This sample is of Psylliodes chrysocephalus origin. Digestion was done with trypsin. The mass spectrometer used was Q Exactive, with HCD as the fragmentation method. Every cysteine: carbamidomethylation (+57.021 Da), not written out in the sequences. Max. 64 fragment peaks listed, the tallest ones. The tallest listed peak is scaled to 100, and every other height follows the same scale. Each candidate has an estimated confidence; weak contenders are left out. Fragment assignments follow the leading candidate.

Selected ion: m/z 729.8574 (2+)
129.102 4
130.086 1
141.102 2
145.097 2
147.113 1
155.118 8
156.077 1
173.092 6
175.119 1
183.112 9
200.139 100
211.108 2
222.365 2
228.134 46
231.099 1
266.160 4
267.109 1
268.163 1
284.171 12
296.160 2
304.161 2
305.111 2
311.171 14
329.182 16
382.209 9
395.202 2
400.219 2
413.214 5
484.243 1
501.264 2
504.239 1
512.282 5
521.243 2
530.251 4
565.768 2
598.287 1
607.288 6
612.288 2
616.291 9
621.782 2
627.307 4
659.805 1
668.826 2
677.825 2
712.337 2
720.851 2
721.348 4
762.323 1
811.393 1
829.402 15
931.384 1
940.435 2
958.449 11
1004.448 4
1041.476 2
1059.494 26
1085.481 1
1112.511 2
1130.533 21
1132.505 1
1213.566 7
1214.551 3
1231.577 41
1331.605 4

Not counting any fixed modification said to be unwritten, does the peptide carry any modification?
Modifications to report: none.

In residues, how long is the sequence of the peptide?
Length: 13 residues.

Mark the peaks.
y1-H2O+ (129.102), y1-NH3+ (130.086), internal-TA-CO (145.097), y1+ (147.113), internal-TA (173.092), a2+ (200.139), b2-NH3+ (211.108), b2+ (228.134), internal-TE (231.099), y2-H2O+ (266.160), internal-EH (267.109), y2+ (284.171), b3-H2O+ (311.171), b3+ (329.182), b4-H2O+ (382.209), y3-H2O+ (395.202), b4+ (400.219), y3+ (413.214), b5-NH3+ (484.243), b5+ (501.264), y4+ (512.282), y9-H2O++ (521.243), y9++ (530.251), y10++ (565.768), y11-H2O++ (607.288), y11++ (616.291), y5+ (627.307), precursor-H2O++ (720.851), precursor-NH3++ (721.348), y7-H2O+ (811.393), y7+ (829.402), y8-H2O+ (940.435), y8+ (958.449), y9-H2O+ (1041.476), y9+ (1059.494), y10-H2O+ (1112.511), y10+ (1130.533), y11-H2O+ (1213.566), y11-NH3+ (1214.551), y11+ (1231.577)

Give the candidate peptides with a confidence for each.
- NITATETTDVEHK: 99%